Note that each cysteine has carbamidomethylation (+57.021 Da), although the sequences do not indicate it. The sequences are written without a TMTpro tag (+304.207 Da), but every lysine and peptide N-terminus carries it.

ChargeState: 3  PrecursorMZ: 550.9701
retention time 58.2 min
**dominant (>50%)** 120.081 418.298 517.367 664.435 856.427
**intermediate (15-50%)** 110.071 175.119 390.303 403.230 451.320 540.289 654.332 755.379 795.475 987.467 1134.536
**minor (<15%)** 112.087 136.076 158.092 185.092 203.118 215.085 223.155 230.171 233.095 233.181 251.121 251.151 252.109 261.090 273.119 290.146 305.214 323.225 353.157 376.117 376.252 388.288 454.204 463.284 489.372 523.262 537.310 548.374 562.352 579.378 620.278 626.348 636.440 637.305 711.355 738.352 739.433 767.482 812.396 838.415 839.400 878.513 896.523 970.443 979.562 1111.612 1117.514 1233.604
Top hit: IVFMTTNHIDR
ID confidence: 99%
PTMs: only the fixed ones
Monoisotopic mass: 1649.8884 Da
Bonds covered: 10 of 10
Precursor neutral mass: 1649.888 Da
Stretches of unproven order: none
Assignments: imm H (110.071), imm R-NH3 (112.087), imm F (120.081), y1-NH3 (158.092), y1 (175.119), int MT-H2O (215.085), int HI-CO (223.155), int MT (233.095), int HI (251.151), int NH (252.109), y2-NH3 (273.119), y2 (290.146), whole tag (305.214), int TNH (353.157), a1 (390.303), y3 (403.230), b1 (418.298), int TTNH (454.204), a2 (489.372), b2 (517.367), y4-NH3 (523.262), y4 (540.289), a3 (636.440), y5-NH3 (637.305), y5 (654.332), b3 (664.435), y6-NH3 (738.352), y6 (755.379), a4 (767.482), b4 (795.475), y7-H2O (838.415), y7-NH3 (839.400), y7 (856.427), b5-H2O (878.513), b5 (896.523), y8-NH3 (970.443), b6-H2O (979.562), y8 (987.467), b7 (1111.612), y9-NH3 (1117.514), y9 (1134.536), y10 (1233.604)

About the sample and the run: The biological material was derived from Rattus norvegicus. Sample details: material: hippocampus; time: young adult (8 weeks old at start); tmt mix: ethanol gavage and water gavage rats; fraction: 16. Protein digestion was performed with trypsin. Analysis was carried out on Q Exactive HF.